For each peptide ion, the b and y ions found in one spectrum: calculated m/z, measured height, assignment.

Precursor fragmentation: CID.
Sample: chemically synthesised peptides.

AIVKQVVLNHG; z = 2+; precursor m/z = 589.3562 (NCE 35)
185.128 ... 13.4 b2+
213.098 ... 25.8 y2+
284.197 ... 13.4 b3+
327.141 ... 32.0 y3+
383.714 ... 2.1 y7++
412.292 ... 9.3 b4+
426.289 ... 2.1 b8++
440.225 ... 51.6 y4+
447.761 ... 54.6 y8++
483.311 ... 2.1 b9++
497.296 ... 100.0 y9++
539.294 ... 59.8 y5+
540.350 ... 40.2 b5+
551.840 ... 81.4 b10++
553.838 ... 6.2 y10++
638.362 ... 57.7 y6+
639.419 ... 51.6 b6+
738.487 ... 54.6 b7+
766.421 ... 92.8 y7+
851.571 ... 45.4 b8+
894.516 ... 48.5 y8+
965.614 ... 44.3 b9+
993.584 ... 26.8 y9+

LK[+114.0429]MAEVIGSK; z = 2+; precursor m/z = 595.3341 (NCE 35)
234.145 ... 2.0 y2+
291.166 ... 12.0 y3+
356.229 ... 16.0 b2+
404.250 ... 10.0 y4+
417.723 ... 1.0 y8++
478.765 ... 1.0 b8++
487.270 ... 16.0 b3+
503.319 ... 8.0 y5+
538.792 ... 41.0 y9++
558.307 ... 3.0 b4+
632.361 ... 8.0 y6+
687.349 ... 4.0 b5+
703.398 ... 27.0 y7+
786.418 ... 7.0 b6+
834.439 ... 100.0 y8+
899.502 ... 11.0 b7+
956.523 ... 2.0 b8+
1043.555 ... 3.0 b9+

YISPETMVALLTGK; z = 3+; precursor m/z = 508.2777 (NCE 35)
277.155 ... 66.7 b2+
301.697 ... 8.3 y6++
305.182 ... 8.3 y3+
351.231 ... 20.8 y7++
364.187 ... 12.5 b3+
416.752 ... 12.5 y8++
418.266 ... 33.4 y4+
461.239 ... 100.0 b4+
467.276 ... 8.3 y9++
531.350 ... 41.7 y5+
580.323 ... 25.0 y11++
590.282 ... 8.3 b5+
602.387 ... 75.0 y6+
623.839 ... 79.2 y12++
680.381 ... 12.5 y13++
691.330 ... 33.4 b6+
701.456 ... 25.0 y7+
822.370 ... 62.5 b7+
921.439 ... 25.0 b8+
992.476 ... 29.2 b9+

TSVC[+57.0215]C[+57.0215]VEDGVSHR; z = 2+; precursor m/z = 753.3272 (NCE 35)
288.155 ... 1.0 b3+
312.178 ... 10.0 y2+
399.210 ... 56.0 y3+
400.188 ... 11.0 y7++
448.186 ... 5.0 b4+
449.723 ... 1.0 y8++
498.278 ... 9.0 y4+
529.738 ... 2.0 y9++
555.300 ... 100.0 y5+
608.217 ... 4.0 b5+
609.753 ... 55.0 y10++
659.287 ... 57.0 y11++
670.327 ... 40.0 y6+
702.803 ... 12.0 y12++
707.285 ... 10.0 b6+
799.369 ... 65.0 y7+
836.328 ... 6.0 b7+
898.438 ... 34.0 y8+
951.355 ... 31.0 b8+
1008.376 ... 2.0 b9+
1058.468 ... 40.0 y9+
1107.445 ... 10.0 b10+
1194.477 ... 1.0 b11+
1218.499 ... 28.0 y10+
1317.567 ... 3.0 y11+
1331.536 ... 9.0 b12+